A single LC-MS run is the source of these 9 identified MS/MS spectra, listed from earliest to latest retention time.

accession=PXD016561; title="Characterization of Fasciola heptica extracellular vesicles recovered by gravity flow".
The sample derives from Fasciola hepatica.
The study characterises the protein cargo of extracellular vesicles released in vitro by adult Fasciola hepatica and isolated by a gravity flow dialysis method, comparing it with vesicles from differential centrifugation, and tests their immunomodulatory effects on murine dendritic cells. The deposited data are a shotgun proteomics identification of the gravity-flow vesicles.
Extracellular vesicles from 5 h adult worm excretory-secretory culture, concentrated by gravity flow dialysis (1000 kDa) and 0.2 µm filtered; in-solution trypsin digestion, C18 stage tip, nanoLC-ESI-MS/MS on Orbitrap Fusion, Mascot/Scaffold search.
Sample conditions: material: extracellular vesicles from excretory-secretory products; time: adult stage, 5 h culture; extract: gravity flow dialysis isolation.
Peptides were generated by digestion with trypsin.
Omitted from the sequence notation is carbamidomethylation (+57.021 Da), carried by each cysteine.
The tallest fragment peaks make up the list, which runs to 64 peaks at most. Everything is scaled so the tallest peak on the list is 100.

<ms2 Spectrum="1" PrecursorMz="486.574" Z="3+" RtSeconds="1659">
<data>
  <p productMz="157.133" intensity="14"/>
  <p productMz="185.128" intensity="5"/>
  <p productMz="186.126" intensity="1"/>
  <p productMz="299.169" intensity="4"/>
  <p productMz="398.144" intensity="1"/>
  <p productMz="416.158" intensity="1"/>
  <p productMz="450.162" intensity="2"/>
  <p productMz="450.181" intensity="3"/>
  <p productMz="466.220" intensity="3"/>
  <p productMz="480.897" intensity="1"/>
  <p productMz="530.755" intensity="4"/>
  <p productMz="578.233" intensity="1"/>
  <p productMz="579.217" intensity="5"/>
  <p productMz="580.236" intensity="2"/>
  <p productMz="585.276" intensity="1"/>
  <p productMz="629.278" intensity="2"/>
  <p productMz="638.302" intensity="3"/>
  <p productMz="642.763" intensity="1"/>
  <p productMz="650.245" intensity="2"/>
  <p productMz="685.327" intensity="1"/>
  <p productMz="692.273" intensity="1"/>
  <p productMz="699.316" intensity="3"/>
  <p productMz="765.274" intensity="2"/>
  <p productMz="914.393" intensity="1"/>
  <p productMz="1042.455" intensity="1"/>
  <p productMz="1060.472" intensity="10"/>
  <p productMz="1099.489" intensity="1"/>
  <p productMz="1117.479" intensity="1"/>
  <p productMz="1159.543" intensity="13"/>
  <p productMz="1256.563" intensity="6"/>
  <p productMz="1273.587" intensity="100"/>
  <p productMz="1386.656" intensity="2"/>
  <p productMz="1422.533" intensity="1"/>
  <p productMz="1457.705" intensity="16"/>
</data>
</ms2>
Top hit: AINVENNEENRR, probability 90%
Modified residues: none
Chemical formula: C57H96N22O23
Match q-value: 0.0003
Peak assignments:
466.22 → y7(2+)
1060.47 → y8
1159.54 → y9
1273.59 → y10
1386.66 → y11
185.13 → b2
299.17 → b3
1042.46 → y8-H2O
1256.56 → y10-NH3
157.13 → a2
480.90 → precursor-NH3(3+)
1457.71 → precursor

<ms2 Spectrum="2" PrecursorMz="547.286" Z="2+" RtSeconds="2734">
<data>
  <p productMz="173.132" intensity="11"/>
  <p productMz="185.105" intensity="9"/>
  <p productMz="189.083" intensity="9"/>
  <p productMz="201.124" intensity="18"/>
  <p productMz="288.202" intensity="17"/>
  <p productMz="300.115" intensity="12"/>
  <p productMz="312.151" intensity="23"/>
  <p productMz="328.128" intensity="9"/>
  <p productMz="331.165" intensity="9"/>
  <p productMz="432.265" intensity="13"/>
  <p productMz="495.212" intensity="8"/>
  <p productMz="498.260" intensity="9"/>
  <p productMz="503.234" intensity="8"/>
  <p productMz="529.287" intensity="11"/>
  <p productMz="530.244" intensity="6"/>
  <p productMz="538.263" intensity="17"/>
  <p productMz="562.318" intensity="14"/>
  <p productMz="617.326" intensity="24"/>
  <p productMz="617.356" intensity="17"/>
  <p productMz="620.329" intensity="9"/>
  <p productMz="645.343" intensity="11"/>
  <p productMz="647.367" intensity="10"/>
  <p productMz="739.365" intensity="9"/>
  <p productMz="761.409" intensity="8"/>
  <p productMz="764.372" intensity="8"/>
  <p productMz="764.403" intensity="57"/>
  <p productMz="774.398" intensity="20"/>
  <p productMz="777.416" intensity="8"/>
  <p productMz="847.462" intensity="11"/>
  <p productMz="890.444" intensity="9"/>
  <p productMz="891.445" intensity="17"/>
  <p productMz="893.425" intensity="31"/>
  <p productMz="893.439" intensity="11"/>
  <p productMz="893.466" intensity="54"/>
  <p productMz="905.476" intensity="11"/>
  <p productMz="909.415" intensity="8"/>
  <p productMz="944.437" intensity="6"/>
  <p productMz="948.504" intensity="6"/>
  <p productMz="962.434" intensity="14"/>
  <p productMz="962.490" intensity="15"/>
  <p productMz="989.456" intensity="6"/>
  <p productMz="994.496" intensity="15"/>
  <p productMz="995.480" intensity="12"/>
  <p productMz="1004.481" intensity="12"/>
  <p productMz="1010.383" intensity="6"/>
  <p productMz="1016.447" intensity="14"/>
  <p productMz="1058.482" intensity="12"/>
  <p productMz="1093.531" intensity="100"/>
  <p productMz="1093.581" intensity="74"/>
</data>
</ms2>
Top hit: VTEFANSGLR, probability 99%
Modified residues: none
Chemical formula: C47H76N14O16
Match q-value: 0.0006
Peak assignments:
288.20 → y2
432.27 → y4
617.33 → y6
764.40 → y7
893.44 → y8
994.50 → y9
201.12 → b2
312.15 → b3-H2O
173.13 → a2

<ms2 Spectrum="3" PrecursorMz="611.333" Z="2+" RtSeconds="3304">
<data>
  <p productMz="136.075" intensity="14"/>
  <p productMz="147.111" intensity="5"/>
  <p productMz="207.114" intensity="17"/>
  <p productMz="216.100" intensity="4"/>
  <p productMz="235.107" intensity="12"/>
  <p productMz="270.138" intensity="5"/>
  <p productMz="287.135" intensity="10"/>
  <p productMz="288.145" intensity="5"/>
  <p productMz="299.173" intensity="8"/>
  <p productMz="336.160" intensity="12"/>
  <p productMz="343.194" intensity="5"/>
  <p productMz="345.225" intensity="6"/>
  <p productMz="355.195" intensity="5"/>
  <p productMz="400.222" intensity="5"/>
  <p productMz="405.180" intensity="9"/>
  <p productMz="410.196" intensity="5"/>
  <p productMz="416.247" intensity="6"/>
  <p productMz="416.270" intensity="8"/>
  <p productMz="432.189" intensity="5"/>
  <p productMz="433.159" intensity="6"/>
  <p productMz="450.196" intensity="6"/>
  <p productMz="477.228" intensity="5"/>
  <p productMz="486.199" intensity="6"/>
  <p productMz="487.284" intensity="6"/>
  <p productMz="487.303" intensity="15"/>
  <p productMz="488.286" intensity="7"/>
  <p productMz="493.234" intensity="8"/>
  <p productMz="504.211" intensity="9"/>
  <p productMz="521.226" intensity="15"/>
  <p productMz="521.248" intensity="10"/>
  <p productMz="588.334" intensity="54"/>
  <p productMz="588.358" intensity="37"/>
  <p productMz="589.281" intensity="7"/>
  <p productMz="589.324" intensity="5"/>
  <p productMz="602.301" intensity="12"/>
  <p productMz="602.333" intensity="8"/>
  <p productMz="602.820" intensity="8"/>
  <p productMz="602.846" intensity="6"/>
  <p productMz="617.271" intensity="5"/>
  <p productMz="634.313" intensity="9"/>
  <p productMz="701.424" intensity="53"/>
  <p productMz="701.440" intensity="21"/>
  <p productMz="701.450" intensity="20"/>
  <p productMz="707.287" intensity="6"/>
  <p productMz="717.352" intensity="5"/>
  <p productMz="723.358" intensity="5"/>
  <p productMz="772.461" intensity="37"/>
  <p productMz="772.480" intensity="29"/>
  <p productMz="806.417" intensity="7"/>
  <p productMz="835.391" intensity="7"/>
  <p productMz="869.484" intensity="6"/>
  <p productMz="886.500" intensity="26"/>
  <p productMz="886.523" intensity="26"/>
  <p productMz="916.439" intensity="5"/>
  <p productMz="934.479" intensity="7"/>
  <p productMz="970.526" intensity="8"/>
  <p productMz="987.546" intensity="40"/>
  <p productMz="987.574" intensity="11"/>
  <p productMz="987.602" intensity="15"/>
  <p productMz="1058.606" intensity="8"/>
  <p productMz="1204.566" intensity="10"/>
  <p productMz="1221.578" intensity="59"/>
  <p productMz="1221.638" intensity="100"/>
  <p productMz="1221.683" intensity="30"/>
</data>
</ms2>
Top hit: YATNALTAAAVR, probability 99%
Modified residues: none
Chemical formula: C53H88N16O17
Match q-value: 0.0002
Peak assignments:
345.23 → y3
487.30 → y5
588.33 → y6
701.42 → y7
772.46 → y8
886.50 → y9
987.55 → y10
1058.61 → y11
235.11 → b2
336.16 → b3
450.20 → b4
521.23 → b5
634.31 → b6
806.42 → b8
869.48 → y9-NH3
970.53 → y10-NH3
432.19 → b4-H2O
504.21 → b5-NH3
717.35 → b7-H2O
207.11 → a2
493.23 → a5
602.33 → precursor-H2O(2+)
602.82 → precursor-NH3(2+)
287.14 → internal-ATN
136.08 → imm. Y

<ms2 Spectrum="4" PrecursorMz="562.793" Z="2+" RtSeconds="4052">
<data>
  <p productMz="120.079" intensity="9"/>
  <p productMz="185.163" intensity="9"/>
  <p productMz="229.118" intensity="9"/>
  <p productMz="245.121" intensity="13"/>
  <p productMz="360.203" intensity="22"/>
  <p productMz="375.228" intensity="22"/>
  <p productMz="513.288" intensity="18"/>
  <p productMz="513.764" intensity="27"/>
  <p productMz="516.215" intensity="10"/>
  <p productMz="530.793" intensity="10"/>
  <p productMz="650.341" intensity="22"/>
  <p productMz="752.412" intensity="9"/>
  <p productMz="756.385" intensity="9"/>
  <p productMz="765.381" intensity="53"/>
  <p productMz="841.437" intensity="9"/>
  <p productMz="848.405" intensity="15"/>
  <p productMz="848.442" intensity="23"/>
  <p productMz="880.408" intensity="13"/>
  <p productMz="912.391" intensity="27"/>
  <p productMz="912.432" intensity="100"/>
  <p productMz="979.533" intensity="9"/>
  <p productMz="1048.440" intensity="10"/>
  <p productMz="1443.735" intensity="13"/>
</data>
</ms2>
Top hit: VLM(ox)DFQLSR, probability 90%
Modified residues: oxidation on M3
Chemical formula: C49H81N13O15S
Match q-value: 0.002
Peak assignments:
375.23 → y3
765.38 → y6
912.43 → y7
245.12 → y2-NH3
185.16 → a2
530.79 → precursor-CH4SO(2+)
120.08 → imm. F

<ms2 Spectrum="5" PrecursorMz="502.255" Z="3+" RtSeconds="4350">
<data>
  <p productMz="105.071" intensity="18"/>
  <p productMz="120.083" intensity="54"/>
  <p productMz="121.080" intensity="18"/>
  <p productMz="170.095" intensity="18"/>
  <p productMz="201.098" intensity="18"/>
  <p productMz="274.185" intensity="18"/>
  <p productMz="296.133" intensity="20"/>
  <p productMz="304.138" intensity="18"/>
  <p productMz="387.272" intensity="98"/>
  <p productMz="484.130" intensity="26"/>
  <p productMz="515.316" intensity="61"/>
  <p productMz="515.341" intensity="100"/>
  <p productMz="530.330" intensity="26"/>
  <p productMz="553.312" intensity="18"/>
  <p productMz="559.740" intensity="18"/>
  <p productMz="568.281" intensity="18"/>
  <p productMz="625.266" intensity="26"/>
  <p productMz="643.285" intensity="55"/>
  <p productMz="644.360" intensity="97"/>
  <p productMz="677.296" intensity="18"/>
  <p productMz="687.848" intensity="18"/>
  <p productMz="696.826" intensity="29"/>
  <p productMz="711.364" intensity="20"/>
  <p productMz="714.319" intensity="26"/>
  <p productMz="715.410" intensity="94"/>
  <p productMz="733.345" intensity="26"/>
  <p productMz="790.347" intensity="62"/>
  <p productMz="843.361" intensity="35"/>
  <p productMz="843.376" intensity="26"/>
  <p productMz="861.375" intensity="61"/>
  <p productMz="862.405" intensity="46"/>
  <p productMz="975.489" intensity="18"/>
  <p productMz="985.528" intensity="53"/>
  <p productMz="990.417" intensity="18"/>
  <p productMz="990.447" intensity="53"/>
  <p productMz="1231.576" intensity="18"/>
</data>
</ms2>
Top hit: SPHYSAFAEQLVR, probability 99%
Modified residues: none
Chemical formula: C68H101N19O20
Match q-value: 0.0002
Peak assignments:
274.19 → y2
387.27 → y3
644.36 → y5
715.41 → y6
643.29 → b6
790.35 → b7
861.38 → b8
990.42 → b9
559.74 → b10(2+)
1231.58 → b11
304.14 → b3-H2O
625.27 → b6-H2O
843.38 → b8-H2O
120.08 → imm. F

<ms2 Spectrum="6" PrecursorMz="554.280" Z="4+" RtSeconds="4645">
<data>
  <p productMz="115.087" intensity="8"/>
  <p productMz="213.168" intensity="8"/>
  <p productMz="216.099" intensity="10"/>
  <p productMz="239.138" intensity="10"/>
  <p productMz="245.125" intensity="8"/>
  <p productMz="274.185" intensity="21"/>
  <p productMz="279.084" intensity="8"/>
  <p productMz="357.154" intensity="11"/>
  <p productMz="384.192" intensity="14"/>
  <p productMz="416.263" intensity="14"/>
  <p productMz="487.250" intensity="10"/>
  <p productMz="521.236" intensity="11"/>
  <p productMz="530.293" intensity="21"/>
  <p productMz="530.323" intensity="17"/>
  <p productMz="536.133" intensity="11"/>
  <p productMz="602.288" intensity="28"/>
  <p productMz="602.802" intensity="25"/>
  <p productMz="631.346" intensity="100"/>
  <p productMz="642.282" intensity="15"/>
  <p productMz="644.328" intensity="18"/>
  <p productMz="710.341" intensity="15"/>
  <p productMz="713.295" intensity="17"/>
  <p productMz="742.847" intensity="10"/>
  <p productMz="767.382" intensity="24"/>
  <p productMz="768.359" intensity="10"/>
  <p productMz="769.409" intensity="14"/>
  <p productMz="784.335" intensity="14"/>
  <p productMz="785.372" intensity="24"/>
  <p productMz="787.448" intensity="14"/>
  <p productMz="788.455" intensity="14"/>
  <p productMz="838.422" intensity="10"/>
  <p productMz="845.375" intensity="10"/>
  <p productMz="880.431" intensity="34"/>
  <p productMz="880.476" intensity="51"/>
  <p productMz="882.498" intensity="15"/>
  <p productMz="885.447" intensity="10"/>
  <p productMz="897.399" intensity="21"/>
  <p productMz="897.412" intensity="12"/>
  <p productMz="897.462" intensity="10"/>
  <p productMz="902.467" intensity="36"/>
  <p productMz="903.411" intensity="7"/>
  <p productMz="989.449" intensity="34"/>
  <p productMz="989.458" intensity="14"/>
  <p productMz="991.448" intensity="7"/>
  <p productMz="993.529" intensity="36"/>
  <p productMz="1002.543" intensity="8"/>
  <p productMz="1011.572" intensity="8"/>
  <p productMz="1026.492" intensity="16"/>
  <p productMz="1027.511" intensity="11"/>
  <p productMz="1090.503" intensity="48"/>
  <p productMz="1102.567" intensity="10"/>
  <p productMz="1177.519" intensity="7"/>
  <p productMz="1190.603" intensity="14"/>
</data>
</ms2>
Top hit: THQQM(ox)AALQSTVDGVTNQLR, probability 90%
Modified residues: oxidation on M5
Chemical formula: C90H152N30O33S
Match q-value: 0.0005
Peak assignments:
416.26 → y3
530.29 → y4
631.35 → y5
787.45 → y7
902.47 → y8
1102.57 → y10
713.30 → b6
357.15 → b6(2+)
784.34 → b7
897.41 → b8
742.85 → b14(2+)
885.45 → y8-NH3
788.46 → y7+i

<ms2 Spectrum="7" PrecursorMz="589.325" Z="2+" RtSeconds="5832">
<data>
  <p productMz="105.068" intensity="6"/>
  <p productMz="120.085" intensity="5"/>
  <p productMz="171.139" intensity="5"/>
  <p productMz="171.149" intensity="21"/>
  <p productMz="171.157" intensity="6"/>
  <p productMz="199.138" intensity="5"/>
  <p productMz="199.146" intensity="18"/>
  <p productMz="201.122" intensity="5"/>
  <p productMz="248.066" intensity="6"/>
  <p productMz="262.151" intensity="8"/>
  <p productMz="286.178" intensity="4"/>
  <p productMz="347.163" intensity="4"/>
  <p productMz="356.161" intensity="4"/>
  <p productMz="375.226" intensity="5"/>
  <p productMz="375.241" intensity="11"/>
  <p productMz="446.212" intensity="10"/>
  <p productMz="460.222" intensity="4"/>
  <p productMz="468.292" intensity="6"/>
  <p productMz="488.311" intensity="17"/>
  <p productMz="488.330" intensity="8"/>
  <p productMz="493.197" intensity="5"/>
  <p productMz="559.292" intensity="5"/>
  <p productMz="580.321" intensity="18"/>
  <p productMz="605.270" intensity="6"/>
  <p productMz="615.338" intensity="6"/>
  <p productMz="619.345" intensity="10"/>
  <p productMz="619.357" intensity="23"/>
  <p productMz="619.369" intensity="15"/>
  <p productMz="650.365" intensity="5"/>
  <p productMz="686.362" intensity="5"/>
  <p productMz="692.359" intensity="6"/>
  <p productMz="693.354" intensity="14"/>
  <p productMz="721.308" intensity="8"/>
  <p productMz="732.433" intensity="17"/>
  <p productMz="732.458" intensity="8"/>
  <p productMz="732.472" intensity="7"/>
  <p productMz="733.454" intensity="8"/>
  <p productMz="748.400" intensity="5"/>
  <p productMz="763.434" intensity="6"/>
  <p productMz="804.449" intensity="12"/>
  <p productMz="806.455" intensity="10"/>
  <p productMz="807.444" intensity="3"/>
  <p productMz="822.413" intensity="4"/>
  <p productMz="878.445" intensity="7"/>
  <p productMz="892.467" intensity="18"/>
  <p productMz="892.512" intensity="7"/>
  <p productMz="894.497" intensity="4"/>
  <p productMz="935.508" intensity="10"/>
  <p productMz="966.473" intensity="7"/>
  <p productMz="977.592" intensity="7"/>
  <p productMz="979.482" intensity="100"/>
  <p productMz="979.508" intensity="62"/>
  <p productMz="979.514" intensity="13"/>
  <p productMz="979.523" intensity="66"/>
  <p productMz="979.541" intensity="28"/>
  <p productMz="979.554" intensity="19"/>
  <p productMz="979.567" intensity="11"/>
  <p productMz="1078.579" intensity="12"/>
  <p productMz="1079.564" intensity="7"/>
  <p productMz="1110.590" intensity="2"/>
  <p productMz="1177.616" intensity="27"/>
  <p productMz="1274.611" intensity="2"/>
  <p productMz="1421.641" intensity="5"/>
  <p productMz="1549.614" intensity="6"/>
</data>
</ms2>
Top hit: VVSCLMLLSR, probability 99%
Modified residues: only the fixed ones
Chemical formula: C50H92N14O14S2
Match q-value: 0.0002
Peak assignments:
262.15 → y2
375.24 → y3
488.31 → y4
619.36 → y5
732.43 → y6
892.47 → y7
979.51 → y8
1078.58 → y9
199.15 → b2
286.18 → b3
446.21 → b4
559.29 → b5
171.15 → a2
580.32 → precursor-H2O(2+)
460.22 → internal-VSCL

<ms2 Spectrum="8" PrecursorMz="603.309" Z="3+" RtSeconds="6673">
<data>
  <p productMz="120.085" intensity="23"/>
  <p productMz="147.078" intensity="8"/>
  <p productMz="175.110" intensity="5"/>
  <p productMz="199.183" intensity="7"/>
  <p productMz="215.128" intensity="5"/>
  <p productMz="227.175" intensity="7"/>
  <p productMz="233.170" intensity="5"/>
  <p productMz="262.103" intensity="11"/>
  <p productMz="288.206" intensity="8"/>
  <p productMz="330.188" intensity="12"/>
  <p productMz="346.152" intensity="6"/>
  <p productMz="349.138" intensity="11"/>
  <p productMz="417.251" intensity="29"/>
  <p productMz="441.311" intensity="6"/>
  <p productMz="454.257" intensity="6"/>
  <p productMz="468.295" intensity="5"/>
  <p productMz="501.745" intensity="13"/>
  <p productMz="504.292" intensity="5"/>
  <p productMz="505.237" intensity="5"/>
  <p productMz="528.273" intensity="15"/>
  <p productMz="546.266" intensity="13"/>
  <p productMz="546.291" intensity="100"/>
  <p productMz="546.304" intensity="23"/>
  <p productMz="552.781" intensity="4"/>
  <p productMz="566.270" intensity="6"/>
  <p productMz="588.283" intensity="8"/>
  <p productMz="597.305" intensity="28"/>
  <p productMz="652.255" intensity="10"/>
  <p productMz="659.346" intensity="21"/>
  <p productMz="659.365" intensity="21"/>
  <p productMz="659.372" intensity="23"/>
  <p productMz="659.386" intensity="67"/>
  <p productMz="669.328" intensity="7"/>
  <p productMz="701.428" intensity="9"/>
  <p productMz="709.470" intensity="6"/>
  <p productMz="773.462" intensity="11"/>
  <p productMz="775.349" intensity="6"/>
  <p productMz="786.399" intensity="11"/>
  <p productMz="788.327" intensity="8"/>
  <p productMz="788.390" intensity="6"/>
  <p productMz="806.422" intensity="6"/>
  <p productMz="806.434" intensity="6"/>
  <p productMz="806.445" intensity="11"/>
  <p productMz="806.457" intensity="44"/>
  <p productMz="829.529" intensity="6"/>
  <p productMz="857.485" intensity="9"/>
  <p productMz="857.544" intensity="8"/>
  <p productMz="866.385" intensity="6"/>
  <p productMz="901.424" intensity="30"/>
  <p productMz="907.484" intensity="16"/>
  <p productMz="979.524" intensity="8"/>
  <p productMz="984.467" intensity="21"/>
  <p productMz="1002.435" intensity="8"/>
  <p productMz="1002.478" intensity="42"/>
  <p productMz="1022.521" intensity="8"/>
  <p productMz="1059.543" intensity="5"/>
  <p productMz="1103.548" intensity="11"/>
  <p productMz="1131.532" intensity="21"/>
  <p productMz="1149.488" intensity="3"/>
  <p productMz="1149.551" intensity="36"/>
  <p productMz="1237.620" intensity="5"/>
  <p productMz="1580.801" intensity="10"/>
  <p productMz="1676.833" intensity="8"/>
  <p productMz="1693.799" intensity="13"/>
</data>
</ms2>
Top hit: LNSKEDVDTFIEELR, probability 99%
Modified residues: none
Chemical formula: C78H126N20O29
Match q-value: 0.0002
Peak assignments:
288.21 → y2
417.25 → y3
546.29 → y4
659.37 → y5
330.19 → y5(2+)
806.45 → y6
907.48 → y7
1022.52 → y8
1580.80 → y13
786.40 → b7
901.42 → b8
1002.48 → b9
501.75 → b9(2+)
1149.55 → b10
528.27 → y4-H2O
552.78 → y9-NH3(2+)
1676.83 → y14-H2O
669.33 → b6-H2O
984.47 → b9-H2O
1131.53 → b10-H2O
566.27 → b10-H2O(2+)
597.31 → precursor-H2O(3+)

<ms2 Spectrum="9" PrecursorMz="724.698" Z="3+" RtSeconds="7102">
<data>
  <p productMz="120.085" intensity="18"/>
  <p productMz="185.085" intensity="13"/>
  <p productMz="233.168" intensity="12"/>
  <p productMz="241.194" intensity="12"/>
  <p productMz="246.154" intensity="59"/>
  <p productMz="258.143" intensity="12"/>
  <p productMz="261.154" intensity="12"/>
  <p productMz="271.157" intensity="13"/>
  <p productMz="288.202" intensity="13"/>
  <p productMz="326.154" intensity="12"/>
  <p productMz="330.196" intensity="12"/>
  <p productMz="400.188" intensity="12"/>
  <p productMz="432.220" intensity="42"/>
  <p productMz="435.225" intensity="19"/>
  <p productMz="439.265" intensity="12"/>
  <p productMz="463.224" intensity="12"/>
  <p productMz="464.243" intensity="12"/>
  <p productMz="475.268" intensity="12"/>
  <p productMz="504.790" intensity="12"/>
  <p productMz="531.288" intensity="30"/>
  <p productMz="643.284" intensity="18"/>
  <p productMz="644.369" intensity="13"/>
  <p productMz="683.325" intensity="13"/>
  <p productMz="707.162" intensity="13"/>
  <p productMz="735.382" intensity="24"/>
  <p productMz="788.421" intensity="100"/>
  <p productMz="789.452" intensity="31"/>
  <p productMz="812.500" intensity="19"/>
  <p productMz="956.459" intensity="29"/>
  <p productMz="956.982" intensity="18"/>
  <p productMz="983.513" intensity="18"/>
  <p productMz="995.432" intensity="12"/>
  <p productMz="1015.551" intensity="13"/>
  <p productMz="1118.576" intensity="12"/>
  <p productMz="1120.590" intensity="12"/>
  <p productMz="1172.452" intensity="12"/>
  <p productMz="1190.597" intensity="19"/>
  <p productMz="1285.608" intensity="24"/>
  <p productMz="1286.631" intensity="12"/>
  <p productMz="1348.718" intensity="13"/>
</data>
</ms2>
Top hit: IFEVDEHIACAVSGLVADAR, probability 90%
Modified residues: only the fixed ones
Chemical formula: C94H150N26O31S
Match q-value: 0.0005
Peak assignments:
246.15 → y2
432.22 → y4
531.29 → y5
644.37 → y6
788.42 → y8
1118.58 → y11
956.46 → y18(2+)
1285.61 → b11
233.17 → a2
258.14 → internal-AVS